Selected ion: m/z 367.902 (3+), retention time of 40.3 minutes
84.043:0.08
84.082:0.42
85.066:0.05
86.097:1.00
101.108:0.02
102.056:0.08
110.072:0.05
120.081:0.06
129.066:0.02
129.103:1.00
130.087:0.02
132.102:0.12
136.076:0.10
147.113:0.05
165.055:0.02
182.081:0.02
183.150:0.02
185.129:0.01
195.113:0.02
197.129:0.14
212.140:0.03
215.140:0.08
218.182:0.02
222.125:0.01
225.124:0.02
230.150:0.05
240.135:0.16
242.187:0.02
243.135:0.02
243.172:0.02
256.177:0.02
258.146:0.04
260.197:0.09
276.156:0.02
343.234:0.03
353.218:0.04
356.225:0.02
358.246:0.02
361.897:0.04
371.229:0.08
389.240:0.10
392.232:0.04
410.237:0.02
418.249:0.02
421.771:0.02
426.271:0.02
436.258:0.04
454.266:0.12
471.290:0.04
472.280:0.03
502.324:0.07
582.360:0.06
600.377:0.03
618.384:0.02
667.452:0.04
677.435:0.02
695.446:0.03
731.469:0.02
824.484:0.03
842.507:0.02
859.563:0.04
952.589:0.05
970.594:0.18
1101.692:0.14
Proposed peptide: ELKTKIEKL
Match confidence: 99%
Mods: none; Calculated monoisotopic mass: 1100.6805 Da; Cleavages seen: 7 of 8; Species: Homo sapiens; Residues the ladder does not order: E1-L2
Annotated peaks:
132.102	y1
260.197	y2
389.240	y3
502.324	y4
731.469	y6
859.563	y7
243.135	b2
371.229	b3
472.280	b4
600.377	b5
842.507	b7
970.594	b8
242.187	y2-H2O
243.172	y2-NH3
421.771	y7-NH3++
225.124	b2-H2O
353.218	b3-H2O
454.266	b4-H2O
582.360	b5-H2O
695.446	b6-H2O
824.484	b7-H2O
952.589	b8-H2O
102.056	a1
215.140	a2
343.234	a3
361.897	precursor-H2O+++
1101.692	precursor
212.140	KT-H2O internal
230.150	KT internal
240.135	EK-H2O internal
258.146	EK internal
358.246	KTK internal
84.082	imm K-NH3
86.097	imm L/I
101.108	imm K

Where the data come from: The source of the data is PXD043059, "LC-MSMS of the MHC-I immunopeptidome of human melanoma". Biological source: Homo sapiens. Conditions of this sample: extract: MHC class I immunoprecipitated peptides. No protease digestion was performed before the peptides were measured. The peptides were measured on orbitrap.